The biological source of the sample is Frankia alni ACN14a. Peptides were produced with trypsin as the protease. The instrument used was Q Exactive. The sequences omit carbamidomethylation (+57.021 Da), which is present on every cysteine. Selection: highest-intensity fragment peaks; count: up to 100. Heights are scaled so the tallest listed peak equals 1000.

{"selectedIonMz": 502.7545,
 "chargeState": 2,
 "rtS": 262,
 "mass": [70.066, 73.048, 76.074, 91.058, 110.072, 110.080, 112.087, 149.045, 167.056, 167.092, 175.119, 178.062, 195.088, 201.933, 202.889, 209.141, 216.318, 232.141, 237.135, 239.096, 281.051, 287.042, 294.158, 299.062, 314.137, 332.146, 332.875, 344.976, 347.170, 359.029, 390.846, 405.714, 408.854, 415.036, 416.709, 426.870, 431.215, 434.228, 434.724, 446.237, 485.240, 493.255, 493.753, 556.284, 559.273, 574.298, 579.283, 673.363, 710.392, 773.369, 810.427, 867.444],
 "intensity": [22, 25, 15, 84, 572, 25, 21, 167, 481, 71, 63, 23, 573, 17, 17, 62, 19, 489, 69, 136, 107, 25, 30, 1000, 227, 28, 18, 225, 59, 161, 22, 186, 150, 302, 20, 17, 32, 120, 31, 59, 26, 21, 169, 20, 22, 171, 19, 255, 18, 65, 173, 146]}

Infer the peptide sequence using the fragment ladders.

The precursor, m/z 502.7545 with charge state 2+, has neutral mass 1003.494 Da.

y ladder as read from the C-terminus, with water plus a proton (19.018) as the base:
y1 175.119: +156.101 = R
y2 232.141: +57.022 = G
y3 347.170: +115.029 = tentatively D
y4 446.237: +99.067 = V
y5 574.298: +128.061 = Q
y6 673.363: +99.065 = V
y7 810.427: +137.064 = H
y8 867.444: +57.017 = G
Gap between the last y ion and the whole peptide (MH+): 137.06 = H

b series, N-terminal end first, starting from the mass of a proton (1.007):
b2 195.088: +194.081 = a gap consistent with G + H
b3 332.146: +137.058 = H
b4 431.215: +99.069 = V
b5 559.273: +128.058 = Q
b7 773.369: +214.096 = a gap consistent with D + V
From the last b ion to the whole peptide (MH+ - H2O): 213.12 = a gap consistent with G + R, or N + V

Sequence with mass gaps: HGHVQV<gap 115.029>GR.

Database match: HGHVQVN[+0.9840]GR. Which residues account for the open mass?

- N[+0.9840]: calculated 115.027, observed 115.029
Whole peptide: calculated 1003.495 Da, measured 1003.494.

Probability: 99%
Peak annotations:
195.088  b2
110.072  immonium H
232.141  y2
673.363  y6
314.137  b3-H2O
405.714  y7(2+)
810.427  y7
574.298  y5
493.753  prec-H2O(2+)
867.444  y8
434.228  y8(2+)
167.092  a2
237.135  int. HV
773.369  b7
175.119  y1
209.141  int. HV-CO
446.237  y4
347.170  y3
431.215  b4
294.158  int. GHV
332.146  b3
559.273  b5
112.087  immonium R-NH3